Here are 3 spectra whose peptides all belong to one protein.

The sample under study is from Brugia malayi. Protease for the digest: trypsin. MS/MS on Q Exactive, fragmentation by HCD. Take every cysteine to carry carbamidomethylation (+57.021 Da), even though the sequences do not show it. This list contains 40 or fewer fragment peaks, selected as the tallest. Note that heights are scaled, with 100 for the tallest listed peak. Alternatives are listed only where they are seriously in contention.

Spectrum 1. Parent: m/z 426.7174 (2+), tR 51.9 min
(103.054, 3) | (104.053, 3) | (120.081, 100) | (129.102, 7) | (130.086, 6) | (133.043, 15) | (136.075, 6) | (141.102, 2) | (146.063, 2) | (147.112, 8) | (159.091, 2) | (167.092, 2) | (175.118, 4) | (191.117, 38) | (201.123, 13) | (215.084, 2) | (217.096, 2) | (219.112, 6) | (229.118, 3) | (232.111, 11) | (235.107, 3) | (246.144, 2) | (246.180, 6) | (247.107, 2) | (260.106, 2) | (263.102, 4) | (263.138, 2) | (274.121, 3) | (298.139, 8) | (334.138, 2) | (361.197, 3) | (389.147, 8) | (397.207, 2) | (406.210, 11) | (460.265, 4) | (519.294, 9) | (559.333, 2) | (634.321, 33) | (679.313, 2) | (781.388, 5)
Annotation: y1 +K (147.11), y2 +V (246.18), y3 +C (406.21), y4 +I (519.29), y5 +D (634.32), y6 +F (781.39), b2 +AF (219.11), b3 +D (334.14), y1-H2O (129.10), y1-NH3 (130.09), a2 (191.12), int(DI-CO) (201.12), int(DI) (229.12), int(CV-CO) (232.11), int(FD-CO) (235.11), int(CV) (260.11), int(FD) (263.10), int(IC) (274.12), int(DIC) (389.15), Imm-F (120.08), Imm-C(cam) (133.04)
Putative peptide: AFDICVK (secure, 99%)

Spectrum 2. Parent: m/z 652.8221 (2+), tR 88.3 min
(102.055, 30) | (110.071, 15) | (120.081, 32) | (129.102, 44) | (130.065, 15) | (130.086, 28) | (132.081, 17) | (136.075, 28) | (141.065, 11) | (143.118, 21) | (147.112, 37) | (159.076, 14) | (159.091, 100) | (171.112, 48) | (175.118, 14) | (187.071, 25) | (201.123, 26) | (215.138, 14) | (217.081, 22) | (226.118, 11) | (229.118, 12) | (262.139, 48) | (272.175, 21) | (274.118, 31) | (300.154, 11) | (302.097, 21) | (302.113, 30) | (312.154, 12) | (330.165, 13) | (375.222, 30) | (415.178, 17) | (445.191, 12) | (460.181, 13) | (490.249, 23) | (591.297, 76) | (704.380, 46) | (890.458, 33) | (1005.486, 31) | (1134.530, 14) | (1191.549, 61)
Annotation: y1 +K (147.11), y2 +D (262.14), y3 +L (375.22), y4 +D (490.25), y5 +T (591.30), y6 +I (704.38), y7 +W (890.46), y8 +D (1005.49), y9 +E (1134.53), y10 +G (1191.55), b2 +IG (171.11), b3 +E (300.15), b4 +D (415.18), y1-H2O (129.10), y1-NH3 (130.09), a2 (143.12), int(GE-CO) (159.08), int(GE) (187.07), int(DL-CO) (201.12), int(IT) (215.14), int(TD) (217.08), int(DL) (229.12), int(DW-CO) (274.12), int(GED) (302.10), int(DW) (302.11), int(ITD-H2O) (312.15), int(ITD) (330.17), int(TDLD) (445.19), Imm-E (102.06), Imm-W (159.09)
Putative peptide: IGEDWITDLDK (secure, 99%)

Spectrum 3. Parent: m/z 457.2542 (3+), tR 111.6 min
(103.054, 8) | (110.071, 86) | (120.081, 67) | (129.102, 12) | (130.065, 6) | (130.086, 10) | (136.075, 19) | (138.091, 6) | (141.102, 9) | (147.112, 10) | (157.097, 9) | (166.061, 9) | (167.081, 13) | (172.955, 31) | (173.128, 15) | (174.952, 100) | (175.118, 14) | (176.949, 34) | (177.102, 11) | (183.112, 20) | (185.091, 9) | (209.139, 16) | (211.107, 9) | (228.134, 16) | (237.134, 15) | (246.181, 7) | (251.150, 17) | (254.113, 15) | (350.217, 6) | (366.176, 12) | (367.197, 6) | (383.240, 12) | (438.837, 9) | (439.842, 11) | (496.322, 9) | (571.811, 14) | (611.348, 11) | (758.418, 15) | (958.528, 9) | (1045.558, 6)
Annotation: y1 +K (147.11), y2 +V (246.18), y3 +H (383.24), y4 +I (496.32), y5 +D (611.35), y6 +F (758.42), y8 +SI (958.53), y9 +S (1045.56), y10²⁺ +P (571.81), b2 +IN (228.13), y1-H2O (129.10), y1-NH3 (130.09), b2-NH3 (211.11), int(IHV) (350.22), int(DIH) (366.18), Imm-H (110.07), Imm-F (120.08)
Putative peptide: INPSSIFDIHVK (secure, 99%)

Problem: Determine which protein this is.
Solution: Alpha-1,4 glucan phosphorylase (bma-pygl-1, A0A0K0JKZ9).

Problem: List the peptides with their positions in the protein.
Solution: AFDICVK (365-371), IGEDWITDLDK (511-521), INPSSIFDIHVK (561-572).

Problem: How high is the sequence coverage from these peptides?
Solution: The peptides cover 30 of the 854 residues, i.e. 4%.